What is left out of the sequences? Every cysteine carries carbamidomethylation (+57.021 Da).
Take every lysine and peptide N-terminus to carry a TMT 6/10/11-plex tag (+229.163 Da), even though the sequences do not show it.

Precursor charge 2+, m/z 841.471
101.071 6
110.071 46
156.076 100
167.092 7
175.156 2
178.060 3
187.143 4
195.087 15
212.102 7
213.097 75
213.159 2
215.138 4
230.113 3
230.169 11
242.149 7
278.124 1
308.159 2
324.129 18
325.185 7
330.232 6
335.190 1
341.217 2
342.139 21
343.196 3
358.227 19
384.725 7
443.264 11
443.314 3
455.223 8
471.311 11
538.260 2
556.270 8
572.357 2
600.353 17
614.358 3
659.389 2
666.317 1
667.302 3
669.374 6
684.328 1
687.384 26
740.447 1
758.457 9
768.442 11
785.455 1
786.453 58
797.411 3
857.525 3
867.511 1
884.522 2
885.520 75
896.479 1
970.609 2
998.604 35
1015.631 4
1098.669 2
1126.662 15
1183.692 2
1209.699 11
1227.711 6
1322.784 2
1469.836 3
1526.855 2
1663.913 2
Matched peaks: {"156.076": "y1 +H", "213.097": "y2 +G", "342.139": "y3 +E", "455.223": "y4 +L", "556.270": "y5 +T", "684.328": "y6 +Q", "797.411": "y7 +L", "896.479": "y8 +V", "358.227": "b1 +Q", "471.311": "b2 +I", "600.353": "b3 +E", "687.384": "b4 +S", "786.453": "b5 +V", "885.520": "b6 +V", "998.604": "b7 +L", "1126.662": "b8 +Q", "1227.711": "b9 +T", "1469.836": "b11 +LE", "1526.855": "b12 +G", "195.087": "y2-H2O", "324.129": "y3-H2O", "538.260": "y5-H2O", "666.317": "y6-H2O", "667.302": "y6-NH3", "669.374": "b4-H2O", "768.442": "b5-H2O", "867.511": "b6-H2O", "1209.699": "b9-H2O", "1322.784": "b10-H2O", "330.232": "a1", "443.314": "a2", "572.357": "a3", "659.389": "a4", "758.457": "a5", "857.525": "a6", "970.609": "a7", "1098.669": "a8", "187.143": "TL-CO internal", "212.102": "QT-H2O internal", "213.159": "VL internal", "215.138": "TL internal", "230.113": "QT internal", "242.149": "LQ internal", "325.185": "LQT-H2O internal", "341.217": "VLQ internal", "343.196": "LQT internal", "101.071": "Imm-Q", "110.071": "Imm-H", "230.169": "cleaved tag"}
Candidate: QIESVVLQTLEGH (high)
Mods: only the fixed ones | Elemental formula: C71[13C]4H125N18[15N]O24 | Intensity explained: 93% | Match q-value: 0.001 | Taxon: Nematostella vectensis

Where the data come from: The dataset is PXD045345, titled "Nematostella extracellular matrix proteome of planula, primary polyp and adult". The analysed material came from Nematostella vectensis. Recorded for this sample: material: decellularized mesoglea (extracellular matrix). enzyme=trypsin. Tandem mass spectra were obtained on Q Exactive.